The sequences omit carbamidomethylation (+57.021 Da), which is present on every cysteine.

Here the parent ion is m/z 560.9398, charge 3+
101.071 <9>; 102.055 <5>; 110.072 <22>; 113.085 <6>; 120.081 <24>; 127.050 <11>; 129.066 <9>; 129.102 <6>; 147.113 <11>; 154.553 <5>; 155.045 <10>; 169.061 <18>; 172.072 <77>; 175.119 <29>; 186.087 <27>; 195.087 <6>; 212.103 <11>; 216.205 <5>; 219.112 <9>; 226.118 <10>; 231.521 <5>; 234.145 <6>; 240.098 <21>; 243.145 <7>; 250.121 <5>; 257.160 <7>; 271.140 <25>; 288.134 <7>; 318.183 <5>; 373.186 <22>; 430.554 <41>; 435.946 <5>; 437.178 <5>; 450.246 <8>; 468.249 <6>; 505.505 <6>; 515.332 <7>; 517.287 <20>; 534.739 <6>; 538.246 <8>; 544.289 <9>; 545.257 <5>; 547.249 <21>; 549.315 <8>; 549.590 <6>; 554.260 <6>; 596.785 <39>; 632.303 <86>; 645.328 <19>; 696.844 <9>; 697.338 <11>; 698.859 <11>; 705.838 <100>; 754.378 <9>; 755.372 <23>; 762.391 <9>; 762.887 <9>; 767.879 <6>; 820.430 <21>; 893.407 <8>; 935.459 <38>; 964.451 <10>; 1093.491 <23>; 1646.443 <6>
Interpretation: GNVFAVEAENREMSK 0.99
Mods: none
Elemental formula: C70H113N21O25S
Precursor mass error: +2.3 ppm
Cleavages seen: 9 of 14
Taxon: Homo sapiens
Precursor neutral mass: 1679.798 Da
Order taken from the database: G1-N2, E9-M13
Ion assignments: 705.838 -> y12++, 632.303 -> y11++, 172.072 -> b2+, 596.785 -> y10++, 271.140 -> b3+, 120.081 -> F immonium, 755.372 -> y13++, 1093.491 -> y9+, 547.249 -> y9++, 147.113 -> y1+, 964.451 -> y8+, 155.045 -> b2-NH3+, 219.112 -> int. FA, 893.407 -> y7+, 538.246 -> y9-H2O++, 243.145 -> a3+, 234.145 -> y2+, 129.102 -> y1-H2O+, 318.183 -> int. VFA, 102.055 -> E immonium

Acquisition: Organism(s): Homo sapiens. The protease used was trypsin. Fragmentation type: HCD.